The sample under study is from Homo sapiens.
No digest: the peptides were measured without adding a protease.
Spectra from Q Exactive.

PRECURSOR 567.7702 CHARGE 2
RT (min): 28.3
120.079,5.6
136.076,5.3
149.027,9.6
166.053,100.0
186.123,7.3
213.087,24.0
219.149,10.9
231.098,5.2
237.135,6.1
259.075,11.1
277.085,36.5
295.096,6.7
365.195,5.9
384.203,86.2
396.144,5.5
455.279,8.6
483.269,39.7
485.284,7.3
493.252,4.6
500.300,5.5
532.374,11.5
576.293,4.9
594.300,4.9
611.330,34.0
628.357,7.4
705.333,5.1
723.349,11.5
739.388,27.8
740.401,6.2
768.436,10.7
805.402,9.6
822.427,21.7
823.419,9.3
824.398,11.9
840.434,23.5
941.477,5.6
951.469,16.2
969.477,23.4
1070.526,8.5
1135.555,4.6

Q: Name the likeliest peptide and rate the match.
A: VFHVQQTEM(+15.99), probability 0.99

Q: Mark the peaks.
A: immonium F 120.08, y1 166.05, a2 219.15, y2-64 231.10, int(HV) 237.14, y2-18 277.09, y2 295.10, int(HVQ) 365.20, b3 384.20, y3 396.14, a4 455.28, b4 483.27, int(HVQQ) 493.25, b5-17 594.30, b5 611.33, b6 739.39, b7-18 822.43, b7 840.43, a8 941.48, b8-18 951.47, b8 969.48

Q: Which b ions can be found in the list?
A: b3, b4, b5, b6, b7 and b8.

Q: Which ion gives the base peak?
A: m/z: 166.053 | Ion: y1 | Description: the last residue (M), charge 1+